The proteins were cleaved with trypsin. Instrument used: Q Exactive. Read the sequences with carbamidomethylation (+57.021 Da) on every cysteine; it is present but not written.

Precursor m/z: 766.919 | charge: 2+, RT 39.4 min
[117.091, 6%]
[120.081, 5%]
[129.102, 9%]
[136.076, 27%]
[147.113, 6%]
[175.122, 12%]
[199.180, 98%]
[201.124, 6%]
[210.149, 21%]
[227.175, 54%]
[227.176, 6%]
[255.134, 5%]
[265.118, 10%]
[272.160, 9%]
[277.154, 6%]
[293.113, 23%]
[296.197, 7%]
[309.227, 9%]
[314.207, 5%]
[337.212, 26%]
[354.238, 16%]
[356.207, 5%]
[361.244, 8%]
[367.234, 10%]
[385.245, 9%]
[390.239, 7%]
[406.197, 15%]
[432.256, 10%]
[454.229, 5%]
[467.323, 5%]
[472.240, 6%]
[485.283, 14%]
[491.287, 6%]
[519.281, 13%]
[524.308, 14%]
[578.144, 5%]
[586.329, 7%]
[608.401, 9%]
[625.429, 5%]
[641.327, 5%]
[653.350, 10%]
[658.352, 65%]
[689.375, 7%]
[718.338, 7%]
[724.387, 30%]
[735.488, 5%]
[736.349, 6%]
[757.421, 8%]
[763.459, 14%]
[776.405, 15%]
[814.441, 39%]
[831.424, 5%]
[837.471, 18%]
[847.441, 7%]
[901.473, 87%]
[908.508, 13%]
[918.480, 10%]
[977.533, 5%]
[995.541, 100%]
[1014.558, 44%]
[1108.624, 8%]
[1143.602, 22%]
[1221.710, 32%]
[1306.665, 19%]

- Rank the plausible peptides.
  {"ILYEISGVPESVAR": 0.99}

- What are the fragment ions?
  199.180 (a2); 901.473 (y9); 658.352 (y6); 227.175 (b2); 1014.558 (y10); 814.441 (y8); 136.076 (immonium Y); 293.113 (int. YE); 1143.602 (y11); 1306.665 (y12); 406.197 (int. LYE); 519.281 (b4); 265.118 (int. YE-CO); 432.256 (y4); 757.421 (y7); 390.239 (b3); 491.287 (a4); 277.154 (int. LY); 201.124 (int. IS); 641.327 (y6-NH3)

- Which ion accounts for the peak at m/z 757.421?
  The signal at m/z 757.421 corresponds to y7, namely the last 7 residues (VPESVAR), charge 1+.

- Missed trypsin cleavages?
  The peptide contains none.